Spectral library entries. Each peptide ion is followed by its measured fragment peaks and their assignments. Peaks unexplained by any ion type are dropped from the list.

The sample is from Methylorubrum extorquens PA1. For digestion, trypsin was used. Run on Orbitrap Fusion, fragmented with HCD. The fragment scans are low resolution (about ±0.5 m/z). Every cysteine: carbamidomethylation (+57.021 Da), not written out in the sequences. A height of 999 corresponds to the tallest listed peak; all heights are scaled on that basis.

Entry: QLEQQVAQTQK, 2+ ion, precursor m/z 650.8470
```text
129.2: 169 (y1-18)
147.0: 103 (y1)
214.2: 260 (a2)
224.1: 89 (b2-18)
242.1: 153 (b2)
257.0: 117 (y2-18)
275.1: 75 (y2)
353.2: 45 (b3-18)
354.2: 115 (b3-17)
358.3: 31 (y3-18)
371.1: 126 (b3)
376.2: 207 (y3)
377.3: 32 (y3 isotope)
481.2: 58 (b4-18)
482.3: 76 (b4-17)
487.2: 89 (y4-17)
504.3: 106 (y4)
575.3: 531 (y5)
576.3: 127 (y5 isotope)
610.4: 170 (b5-17)
611.4: 39 (b5-17 isotope)
642.0: 999 (prec-18^2)
674.5: 243 (y6)
675.4: 41 (y6 isotope)
708.4: 78 (b6-18)
709.5: 104 (b6-17)
779.5: 37 (b7-18)
802.5: 122 (y7)
913.5: 75 (y8-17)
930.5: 116 (y8)
1059.6: 206 (y9)
1060.6: 62 (y9 isotope)
```
Certainty: firm

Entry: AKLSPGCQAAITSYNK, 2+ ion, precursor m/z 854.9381
```text
129.2: 759 (y1-18)
200.2: 406 (b2)
244.1: 328 (y2-17)
261.1: 355 (y2)
295.2: 269 (b3-18)
313.2: 278 (b3)
400.2: 276 (b4)
511.3: 294 (y4)
612.1: 517 (y5)
655.5: 614 (y12^2)
698.9: 427 (y13^2)
796.6: 263 (y7)
819.4: 162 (y15^2)
846.1: 511 (prec-18^2)
1097.7: 230 (b11)
1212.7: 190 (y11)
1309.7: 999 (y12)
1310.7: 458 (y12 isotope)
1396.9: 276 (y13)
1397.8: 262 (y13 isotope)
1509.8: 199 (y14)
```
Certainty: firm

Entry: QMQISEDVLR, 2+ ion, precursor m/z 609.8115
```text
175.1: 55 (y1)
232.1: 85 (a2)
242.1: 181 (b2-18)
260.1: 108 (b2)
288.2: 64 (y2)
370.1: 101 (b3-18)
371.2: 504 (b3-17)
372.2: 60 (b3-17 isotope)
387.3: 124 (y3)
388.2: 101 (b3)
471.2: 118 (y8-18^2)
483.2: 43 (b4-18)
502.3: 114 (y4)
503.3: 25 (y4 isotope)
601.0: 999 (prec-18^2)
631.4: 98 (y5)
632.5: 18 (y5 isotope)
718.4: 728 (y6)
719.4: 181 (y6 isotope)
831.5: 341 (y7)
832.5: 87 (y7 isotope)
941.6: 36 (y8-18)
942.6: 97 (y8-17)
959.6: 235 (y8)
960.6: 71 (y8 isotope)
1090.6: 34 (y9)
```
Certainty: firm

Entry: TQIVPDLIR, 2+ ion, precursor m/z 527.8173
```text
175.2: 110 (y1)
202.1: 44 (a2)
212.1: 70 (b2-18)
230.0: 999 (b2)
307.3: 79 (y5^2)
325.2: 27 (b3-18)
326.3: 76 (b3-17)
343.2: 407 (b3)
401.3: 210 (y3)
414.3: 38 (a4)
442.3: 40 (b4)
499.3: 22 (y4-17)
613.4: 958 (y5)
614.4: 169 (y5 isotope)
712.5: 578 (y6)
713.5: 74 (y6 isotope)
767.4: 22 (b7)
825.6: 744 (y7)
826.5: 184 (y7 isotope)
936.7: 34 (y8-17)
```
Certainty: firm

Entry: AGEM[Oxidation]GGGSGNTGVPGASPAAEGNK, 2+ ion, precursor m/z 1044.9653
```text
147.3: 35 (y1)
258.1: 41 (b3)
261.2: 35 (y2)
318.3: 52 (y3)
447.2: 60 (y4)
518.2: 40 (y5)
628.4: 41 (y14^2)
686.4: 269 (y7)
687.4: 49 (y7 isotope)
773.4: 143 (y8)
817.4: 37 (b10-17)
834.3: 46 (b10)
844.4: 37 (y9)
980.7: 121 (y11-18 or y22^2)
998.5: 999 (y11)
999.6: 232 (y11 isotope)
1009.5: 32 (y23^2)
1073.5: 191 (b13-18)
1091.6: 52 (b13)
1154.7: 64 (y13)
1255.6: 60 (y14)
```
Certainty: firm